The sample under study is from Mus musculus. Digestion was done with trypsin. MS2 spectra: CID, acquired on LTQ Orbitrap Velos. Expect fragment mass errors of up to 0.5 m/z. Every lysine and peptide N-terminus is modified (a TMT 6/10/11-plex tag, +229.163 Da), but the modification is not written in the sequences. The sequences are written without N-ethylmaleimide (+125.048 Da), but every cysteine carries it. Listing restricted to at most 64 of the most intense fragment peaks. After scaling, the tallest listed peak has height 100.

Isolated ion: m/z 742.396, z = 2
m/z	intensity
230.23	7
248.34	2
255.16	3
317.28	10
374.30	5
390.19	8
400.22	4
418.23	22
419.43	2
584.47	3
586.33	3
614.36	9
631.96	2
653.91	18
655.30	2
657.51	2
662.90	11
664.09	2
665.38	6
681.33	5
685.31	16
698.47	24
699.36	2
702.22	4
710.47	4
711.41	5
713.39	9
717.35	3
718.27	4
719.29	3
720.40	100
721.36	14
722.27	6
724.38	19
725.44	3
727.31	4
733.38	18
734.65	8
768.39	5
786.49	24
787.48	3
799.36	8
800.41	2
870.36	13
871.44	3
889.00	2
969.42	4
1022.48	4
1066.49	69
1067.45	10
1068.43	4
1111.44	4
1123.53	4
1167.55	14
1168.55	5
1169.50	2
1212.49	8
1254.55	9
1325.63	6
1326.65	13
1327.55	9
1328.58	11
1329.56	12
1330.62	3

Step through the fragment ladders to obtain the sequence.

The precursor at m/z 742.396 with charge 2+ has a neutral mass of 1482.777 Da.

Take water plus a proton (19.018) as the start and read the y series from the C-terminus:
y 698.47: +679.45 = residues left unassigned
y 799.36: +100.89 = T
y 870.36: +71.00 = A
y 969.42: +99.06 = V
y 1066.49: +97.07 = P
y 1167.55: +101.06 = T
From: last y ion; to: whole peptide (MH+); difference: 316.23 = S with the terminal +229.16

The b-ion series, read from the N-terminus, with a start of 1.007 (one proton):
b1 317.28: +316.27 = S with the terminal +229.16
b2 418.23: +100.95 = T
b4 614.36: +196.13 = a gap that could be P + V
b5 685.31: +70.95 = A
b6 786.49: +101.18 = T
b8 1111.44: +324.95 = a gap that could be C(+125.05) + P
b9 1212.49: +101.05 = T
The gap from the last b ion to the whole peptide (MH+, less water) is 253.28, which corresponds to a gap that could be P + R

Putting the steps together: STPVAT[gap 324.95]T[gap 253.28]. This is not a full sequence.

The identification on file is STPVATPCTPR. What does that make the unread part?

PC(nem) accounts for the 324.95 gap (calc. 325.110).
PR accounts for the 253.28 gap (calc. 253.154).
The whole peptide comes to 1482.770 Da, against 1482.777 measured.

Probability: 99%
Peak identities: y9 1066.49; b6 786.49; y5 698.47; b2 418.23; prec-18(2+) 733.38; b5 685.31; y10 1167.55; y7 870.36; b1 317.28; y9+i 1067.45; b4 614.36; y6 799.36; a2 390.19; b9 1212.49; y10+i 1168.55; b6-18 768.39; y5-17 681.33; b8 1111.44; y8 969.42; a4 586.33; y2-17 255.16; y10(2+) 584.47; y7+i 871.44; b6+i 787.48; y6+i 800.41; y5+i 699.36